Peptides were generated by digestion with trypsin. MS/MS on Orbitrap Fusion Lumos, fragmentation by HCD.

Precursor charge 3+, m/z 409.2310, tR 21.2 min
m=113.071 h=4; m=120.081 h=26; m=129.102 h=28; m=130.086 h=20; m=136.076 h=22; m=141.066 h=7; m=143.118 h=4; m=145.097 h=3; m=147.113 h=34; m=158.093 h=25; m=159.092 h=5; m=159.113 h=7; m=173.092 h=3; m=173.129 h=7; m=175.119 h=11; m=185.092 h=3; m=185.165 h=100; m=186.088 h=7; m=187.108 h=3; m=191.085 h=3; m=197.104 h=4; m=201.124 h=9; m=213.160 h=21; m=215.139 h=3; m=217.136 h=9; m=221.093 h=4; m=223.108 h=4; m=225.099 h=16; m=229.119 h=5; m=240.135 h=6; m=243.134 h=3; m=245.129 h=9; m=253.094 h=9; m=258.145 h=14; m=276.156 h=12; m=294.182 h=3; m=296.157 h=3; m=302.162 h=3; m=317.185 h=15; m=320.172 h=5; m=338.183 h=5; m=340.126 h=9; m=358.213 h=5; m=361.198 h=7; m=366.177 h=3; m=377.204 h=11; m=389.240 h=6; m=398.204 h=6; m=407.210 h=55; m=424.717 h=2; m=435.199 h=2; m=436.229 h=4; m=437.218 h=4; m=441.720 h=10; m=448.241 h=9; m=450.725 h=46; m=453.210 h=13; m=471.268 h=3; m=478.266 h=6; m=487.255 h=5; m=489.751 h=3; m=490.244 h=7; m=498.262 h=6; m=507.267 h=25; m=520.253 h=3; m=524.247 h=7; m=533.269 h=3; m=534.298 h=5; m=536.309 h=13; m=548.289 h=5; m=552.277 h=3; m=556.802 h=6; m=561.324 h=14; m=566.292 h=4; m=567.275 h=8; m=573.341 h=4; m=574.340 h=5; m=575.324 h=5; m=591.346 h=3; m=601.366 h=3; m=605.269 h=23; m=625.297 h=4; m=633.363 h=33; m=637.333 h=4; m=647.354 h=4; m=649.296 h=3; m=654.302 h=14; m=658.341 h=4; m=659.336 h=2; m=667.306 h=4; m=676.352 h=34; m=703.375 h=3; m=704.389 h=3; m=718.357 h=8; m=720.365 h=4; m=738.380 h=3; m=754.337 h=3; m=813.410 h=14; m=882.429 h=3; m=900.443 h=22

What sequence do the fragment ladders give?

Neutral precursor mass: 1224.671 Da, from m/z 409.2310 at charge 3+.

From the C-terminus, the y series, with water plus one proton (19.018) as its origin:
y1 147.113: +128.095 = K
y2 276.156: +129.043 = E
y3 377.204: +101.048 = T
y4 448.241: +71.037 = A
y5 561.324: +113.083 = L/I
y6 676.352: +115.028 = D
y7 813.410: +137.058 = H
y8 900.443: +87.033 = S
Last y ion to MH+: 325.24 = residues not identified by this step

These singly charged ions give only part of the sequence: [325.24 Da]SHDLATEK. Read L as L or I.

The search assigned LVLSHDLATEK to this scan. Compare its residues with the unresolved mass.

LVL weighs 325.237, for the gap of 325.24.
Its calculated mass is 1224.671 Da, and the precursor gives 1224.671.

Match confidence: 99%
Peak labels:
* 129.102 = y1-H2O
* 130.086 = y1-NH3
* 145.097 = int. AT-CO
* 147.113 = y1
* 173.092 = int. AT
* 173.129 = int. LS-CO
* 185.165 = a2
* 197.104 = int. SH-CO
* 201.124 = int. LS
* 213.160 = b2
* 225.099 = int. SH
* 229.119 = int. DL
* 253.094 = int. HD
* 258.145 = y2-H2O
* 276.156 = y2
* 320.172 = int. LSH-H2O
* 338.183 = int. LSH
* 340.126 = int. SHD
* 366.177 = int. HDL
* 377.204 = y3
* 398.204 = y7-H2O++
* 407.210 = y7++
* 437.218 = int. HDLA
* 441.720 = y8-H2O++
* 448.241 = y4
* 450.725 = y8++
* 453.210 = int. LSHD
* 498.262 = y9-H2O++
* 507.267 = y9++
* 548.289 = y10-NH3++
* 556.802 = y10++
* 561.324 = y5
* 647.354 = b6-H2O
* 658.341 = y6-H2O
* 676.352 = y6
* 813.410 = y7
* 882.429 = y8-H2O
* 900.443 = y8